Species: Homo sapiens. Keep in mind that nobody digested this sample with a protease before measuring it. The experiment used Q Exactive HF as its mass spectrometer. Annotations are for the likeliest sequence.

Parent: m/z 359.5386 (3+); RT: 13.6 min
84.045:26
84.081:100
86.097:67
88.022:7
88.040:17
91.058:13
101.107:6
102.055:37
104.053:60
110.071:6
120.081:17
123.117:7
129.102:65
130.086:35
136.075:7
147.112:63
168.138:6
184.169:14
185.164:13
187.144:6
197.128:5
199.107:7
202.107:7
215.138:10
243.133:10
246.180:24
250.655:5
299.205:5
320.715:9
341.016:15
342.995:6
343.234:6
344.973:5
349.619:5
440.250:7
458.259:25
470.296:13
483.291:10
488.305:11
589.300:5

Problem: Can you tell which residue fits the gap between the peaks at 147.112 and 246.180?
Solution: The difference is 99.068, which corresponds to valine (V), residue mass 99.068.

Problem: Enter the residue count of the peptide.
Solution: Number of residues: 9.

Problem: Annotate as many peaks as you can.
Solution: 84.045 = E-18 immonium, 84.081 = K-17 immonium, 86.097 = L/I immonium, 88.040 = D immonium, 101.107 = a1, 102.055 = E immonium, 104.053 = M immonium, 129.102 = y1-18, 130.086 = y1-17, 147.112 = y1, 187.144 = int. TI-28, 197.128 = int. TI-18, 215.138 = int. TI, 243.133 = int. EL, 246.180 = y2, 343.234 = b3, 440.250 = b4-18, 458.259 = b4, 470.296 = y4-18, 488.305 = y4, 589.300 = b5

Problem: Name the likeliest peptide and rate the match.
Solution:
#1 KTIDMELVK 0.99

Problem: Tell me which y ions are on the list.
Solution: y1, y2 and y4.